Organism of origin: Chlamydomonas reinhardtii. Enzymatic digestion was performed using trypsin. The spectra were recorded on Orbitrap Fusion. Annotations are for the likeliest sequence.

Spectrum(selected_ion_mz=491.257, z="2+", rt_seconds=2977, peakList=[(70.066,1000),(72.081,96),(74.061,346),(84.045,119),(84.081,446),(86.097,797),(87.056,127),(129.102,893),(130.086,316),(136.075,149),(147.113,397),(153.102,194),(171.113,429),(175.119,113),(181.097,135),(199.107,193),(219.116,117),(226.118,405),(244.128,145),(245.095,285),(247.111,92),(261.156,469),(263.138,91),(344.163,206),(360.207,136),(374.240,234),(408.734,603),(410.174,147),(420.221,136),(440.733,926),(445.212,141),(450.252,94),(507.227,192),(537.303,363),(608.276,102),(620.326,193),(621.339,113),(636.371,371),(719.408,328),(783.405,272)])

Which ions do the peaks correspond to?
immonium P 70.066, immonium V 72.081, a1 74.061, immonium K-NH3 84.081, immonium L/I 86.097, immonium N 87.056, y1-H2O 129.102, y1-NH3 130.086, immonium Y 136.075, y1 147.113, a2 171.113, b2-H2O 181.097, b2 199.107, internal M[Oxidation]V-CO 219.116, y2-NH3 244.128, internal PM[Oxidation] 245.095, internal M[Oxidation]V 247.111, y2 261.156, internal VY 263.138, internal PM[Oxidation]V 344.163, y3 374.240, y7-CH4SO++ 408.734, internal M[Oxidation]VY 410.174, y7++ 440.733, b4 445.212, internal PM[Oxidation]VY 507.227, y4 537.303, b5 608.276, y5 636.371, y6-CH4SO 719.408, y6 783.405

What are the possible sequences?
TPM[Oxidation]VYLNK 0.99

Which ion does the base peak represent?
The peak at m/z 70.066 is assigned to immonium P, which represents the immonium ion of proline.

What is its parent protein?
Cysteine synthase (CHLRE_16g685550v5, A8ISA9), residues 51 to 58 (not unique: other genes encoding it, 1).